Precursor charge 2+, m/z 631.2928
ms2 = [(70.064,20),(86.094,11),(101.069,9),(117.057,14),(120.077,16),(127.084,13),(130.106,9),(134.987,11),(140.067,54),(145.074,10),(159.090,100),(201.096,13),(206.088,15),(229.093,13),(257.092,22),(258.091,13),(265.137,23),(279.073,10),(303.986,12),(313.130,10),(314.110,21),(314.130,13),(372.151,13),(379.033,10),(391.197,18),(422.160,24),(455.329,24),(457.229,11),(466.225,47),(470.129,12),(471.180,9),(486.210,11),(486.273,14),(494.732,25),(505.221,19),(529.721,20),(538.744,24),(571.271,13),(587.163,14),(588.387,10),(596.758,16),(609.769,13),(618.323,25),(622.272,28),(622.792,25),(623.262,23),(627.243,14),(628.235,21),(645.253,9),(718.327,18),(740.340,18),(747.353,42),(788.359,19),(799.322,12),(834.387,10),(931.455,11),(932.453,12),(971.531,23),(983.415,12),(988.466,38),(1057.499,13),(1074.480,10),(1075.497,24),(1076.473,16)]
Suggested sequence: WSGPSELNESR
Assignment confidence: very strong, 99%
Runners-up: none
PTMs: none
Theoretical neutral mass: 1260.5735 Da
Error: -1.9 ppm
Intensity explained: 38%
Bond coverage: 7 of 10
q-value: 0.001
Protein match: Mn transporter (C439_18528, M0IKL1)
Species: Haloferax mediterranei
Peak annotations: {"391.197": "y3", "618.323": "y5", "747.353": "y6", "834.387": "y7", "931.455": "y8", "466.225": "y8++", "988.466": "y9", "494.732": "y9++", "1075.497": "y10", "457.229": "y8-H2O++", "1057.499": "y10-H2O", "313.130": "b3-H2O", "983.415": "b9-NH3", "622.792": "parent-NH3++", "70.064": "imm P", "86.094": "imm L/I", "159.090": "imm W", "932.453": "y8 isotope"}

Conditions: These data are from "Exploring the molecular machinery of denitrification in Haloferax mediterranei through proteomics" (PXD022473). Sample organism: Haloferax mediterranei ATCC 33500. Experimental condition: strain: R-4 (ATCC 33500); material: membrane fraction (detergent micelles); genotype: wild type; treatment: anaerobic with 50 mM nitrate (denitrifying); time: 6 days anaerobic incubation; medium: 20% salt water with 0.5% yeast extract; extract: Triton X-100 solubilised membrane proteins; method: reversed-phase peptide LC, positive ESI QTOF, Auto MS/MS. The protease here was trypsin. Spectra were acquired by CID fragmentation.